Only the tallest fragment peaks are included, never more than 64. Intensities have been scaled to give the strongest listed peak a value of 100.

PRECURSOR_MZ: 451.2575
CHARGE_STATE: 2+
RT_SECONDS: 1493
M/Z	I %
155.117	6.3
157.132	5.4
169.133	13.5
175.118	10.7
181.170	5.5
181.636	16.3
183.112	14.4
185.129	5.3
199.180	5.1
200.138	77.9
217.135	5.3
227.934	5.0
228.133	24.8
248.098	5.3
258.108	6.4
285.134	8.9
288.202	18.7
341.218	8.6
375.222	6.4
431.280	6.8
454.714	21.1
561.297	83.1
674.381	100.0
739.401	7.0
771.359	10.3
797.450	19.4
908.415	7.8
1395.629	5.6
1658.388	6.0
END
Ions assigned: y1 (175.12), a2 (200.14), b2 (228.13), y2 (288.20), b3 (341.22), y5 (561.30), y6 (674.38)
Shortlist:
- NLIGSEIR (good)
Error: -2.7 ppm; Intensity explained: 63%; Bonds covered: 4 of 7; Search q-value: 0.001; Source protein: pH-response regulator protein palA/RIM20 (RIM20, Q12033); Species: Saccharomyces cerevisiae; Order not shown by the fragments: N1-L2, G4-E6

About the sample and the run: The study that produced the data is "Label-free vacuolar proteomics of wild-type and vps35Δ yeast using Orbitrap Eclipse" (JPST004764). Sample source (organism): Saccharomyces cerevisiae. Sample conditions: strain: BY4741; material: isolated vacuoles; genotype: vps35 deletion; time: stationary phase. Digestion: trypsin. Which instrument and fragmentation? Orbitrap Eclipse and HCD.